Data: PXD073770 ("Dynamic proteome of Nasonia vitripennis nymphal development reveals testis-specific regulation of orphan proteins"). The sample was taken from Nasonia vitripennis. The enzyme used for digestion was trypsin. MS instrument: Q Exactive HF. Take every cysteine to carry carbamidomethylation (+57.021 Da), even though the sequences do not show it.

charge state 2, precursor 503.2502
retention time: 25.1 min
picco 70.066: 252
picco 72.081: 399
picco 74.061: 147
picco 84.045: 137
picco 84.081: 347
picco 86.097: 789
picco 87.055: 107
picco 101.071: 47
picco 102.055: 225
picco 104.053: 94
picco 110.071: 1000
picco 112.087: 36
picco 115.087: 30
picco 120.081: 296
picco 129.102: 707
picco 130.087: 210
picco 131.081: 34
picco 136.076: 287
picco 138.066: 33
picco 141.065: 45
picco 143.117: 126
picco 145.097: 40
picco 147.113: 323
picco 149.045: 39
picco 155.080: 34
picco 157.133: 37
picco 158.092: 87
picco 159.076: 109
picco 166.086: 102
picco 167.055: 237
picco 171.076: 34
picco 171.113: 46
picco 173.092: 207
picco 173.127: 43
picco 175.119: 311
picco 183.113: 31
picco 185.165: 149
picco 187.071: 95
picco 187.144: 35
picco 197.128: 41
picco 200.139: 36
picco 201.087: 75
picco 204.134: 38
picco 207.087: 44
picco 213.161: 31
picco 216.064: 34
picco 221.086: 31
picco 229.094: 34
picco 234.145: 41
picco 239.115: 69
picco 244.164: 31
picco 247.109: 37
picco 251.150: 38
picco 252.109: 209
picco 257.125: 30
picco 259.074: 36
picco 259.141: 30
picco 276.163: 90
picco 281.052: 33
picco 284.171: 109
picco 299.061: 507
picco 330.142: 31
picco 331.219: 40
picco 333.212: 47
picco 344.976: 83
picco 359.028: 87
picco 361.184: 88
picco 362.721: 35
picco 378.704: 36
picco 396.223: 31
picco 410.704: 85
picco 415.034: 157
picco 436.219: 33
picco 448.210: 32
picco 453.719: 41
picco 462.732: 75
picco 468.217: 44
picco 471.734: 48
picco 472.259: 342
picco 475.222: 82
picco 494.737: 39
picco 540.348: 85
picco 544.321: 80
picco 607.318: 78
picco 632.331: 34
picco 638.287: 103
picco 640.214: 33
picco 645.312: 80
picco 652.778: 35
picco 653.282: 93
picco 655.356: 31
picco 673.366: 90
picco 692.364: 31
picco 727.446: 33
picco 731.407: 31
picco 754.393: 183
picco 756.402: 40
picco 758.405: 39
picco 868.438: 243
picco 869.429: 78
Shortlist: {"HNFTVMTR": "near certain, 99%"}
Modifications: none
Calculated monoisotopic mass: 1004.4862 Da
Precursor mass error: -0.3 ppm
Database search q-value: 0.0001
Protein: Protein Mo25 (100122951, A0A7M7HEY4)
Position in protein: 267-274
Protein's organism: Nasonia vitripennis
Observed mass: 1004.486 Da
Order not fixed by the main ion series: T4-M6
Peak labels:
72.081  imm(V)
74.061  imm(T)
87.055  imm(N)
104.053  imm(M)
110.071  imm(H)
112.087  imm(R-NH3)
120.081  imm(F)
158.092  y1-NH3+
175.119  y1+
252.109  b2+
259.141  y2-NH3+
276.163  y2+
494.737  parent-NH3++
607.318  y5+
754.393  y6+
868.438  y7+